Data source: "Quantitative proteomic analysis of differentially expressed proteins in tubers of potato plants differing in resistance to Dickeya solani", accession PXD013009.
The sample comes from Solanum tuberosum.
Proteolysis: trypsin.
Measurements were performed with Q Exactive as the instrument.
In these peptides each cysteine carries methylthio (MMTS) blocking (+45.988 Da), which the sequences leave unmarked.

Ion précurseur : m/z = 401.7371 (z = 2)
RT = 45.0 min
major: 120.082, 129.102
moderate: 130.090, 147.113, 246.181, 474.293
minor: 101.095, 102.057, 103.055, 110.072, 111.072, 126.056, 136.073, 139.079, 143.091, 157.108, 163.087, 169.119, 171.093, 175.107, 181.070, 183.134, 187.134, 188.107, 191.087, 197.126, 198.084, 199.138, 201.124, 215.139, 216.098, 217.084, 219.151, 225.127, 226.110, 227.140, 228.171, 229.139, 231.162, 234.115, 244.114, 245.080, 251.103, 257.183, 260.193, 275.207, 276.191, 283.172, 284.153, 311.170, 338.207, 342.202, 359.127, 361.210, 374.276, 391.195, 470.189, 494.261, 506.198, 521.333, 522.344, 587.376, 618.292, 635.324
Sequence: NTLIDVK
Assignment confidence: 0.98
Modifications: none | Chemical formula: C35H63N9O12 | Calculated monoisotopic mass: 801.4596 Da | Precursor mass error: +0.0 ppm | Share of listed intensity explained: 37% | Bonds covered: 5 of 6 | Stretches of unproven order: N1-T2
Peak assignments:
m/z 129.10: y1-H2O
m/z 147.11: y1
m/z 246.18: y2
m/z 474.29: y4
m/z 361.21: y3
m/z 228.17: y2-H2O
m/z 587.38: y5
m/z 216.10: b2
m/z 229.14: y4-NH3++
m/z 311.17: b3-H2O